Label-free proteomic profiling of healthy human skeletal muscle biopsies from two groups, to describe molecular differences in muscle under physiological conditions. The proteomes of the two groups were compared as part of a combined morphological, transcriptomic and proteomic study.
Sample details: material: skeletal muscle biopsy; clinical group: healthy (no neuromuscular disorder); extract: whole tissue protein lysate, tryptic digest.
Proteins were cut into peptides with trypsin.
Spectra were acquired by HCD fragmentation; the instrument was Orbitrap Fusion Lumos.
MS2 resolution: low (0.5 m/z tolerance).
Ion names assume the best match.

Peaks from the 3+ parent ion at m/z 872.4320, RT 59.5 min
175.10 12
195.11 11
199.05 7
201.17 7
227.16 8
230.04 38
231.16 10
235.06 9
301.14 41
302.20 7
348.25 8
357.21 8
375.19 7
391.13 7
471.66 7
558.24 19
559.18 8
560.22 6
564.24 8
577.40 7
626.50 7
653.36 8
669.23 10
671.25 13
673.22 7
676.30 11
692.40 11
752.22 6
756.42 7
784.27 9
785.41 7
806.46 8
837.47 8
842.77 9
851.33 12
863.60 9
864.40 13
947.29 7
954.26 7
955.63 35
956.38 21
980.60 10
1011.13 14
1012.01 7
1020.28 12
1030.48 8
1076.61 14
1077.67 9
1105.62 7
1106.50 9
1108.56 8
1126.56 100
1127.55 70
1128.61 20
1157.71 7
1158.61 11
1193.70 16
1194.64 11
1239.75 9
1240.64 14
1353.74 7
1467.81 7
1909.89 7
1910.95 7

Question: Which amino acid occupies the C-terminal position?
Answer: Lysine [K].

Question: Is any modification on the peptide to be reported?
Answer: No.

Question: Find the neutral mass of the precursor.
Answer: The value is 2614.274 Da, the product of (m/z − 1.00728) and 3.

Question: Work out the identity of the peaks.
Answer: y10 at 1126.56, y10 13C at 1127.55, b3 at 301.14, b2 at 230.04, y17²⁺ at 955.63, y21²⁺ at 1193.70, y19²⁺ at 1076.61, y18-H2O²⁺ at 1011.13, y18²⁺ at 1020.28, y6 at 692.40, y11 at 1239.75, y15²⁺ at 842.77, y3-H2O at 357.21, y10²⁺ at 564.24, y10-H2O at 1108.56, b15²⁺ at 837.47, y8²⁺ at 471.66, b5 at 577.40, y3 at 375.19, y17 13C at 1910.95, y13 at 1467.81, y17 at 1909.89

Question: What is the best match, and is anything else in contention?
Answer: TQAYLEPESEDLIPSHLTSEVEK
Estimated probability: 99%

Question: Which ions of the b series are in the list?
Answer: b2, b3, b5 and b15.

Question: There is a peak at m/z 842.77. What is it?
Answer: The identity of the m/z 842.77 peak is y15²⁺: the last 15 residues (SEDLIPSHLTSEVEK), charge 2+.

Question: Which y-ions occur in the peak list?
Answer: y3, y6, y8, y10, y11, y13, y15, y17, y18, y19 and y21.

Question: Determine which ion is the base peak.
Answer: m/z 1126.56 is identified as y10, representing the last 10 residues (PSHLTSEVEK), charge 1+.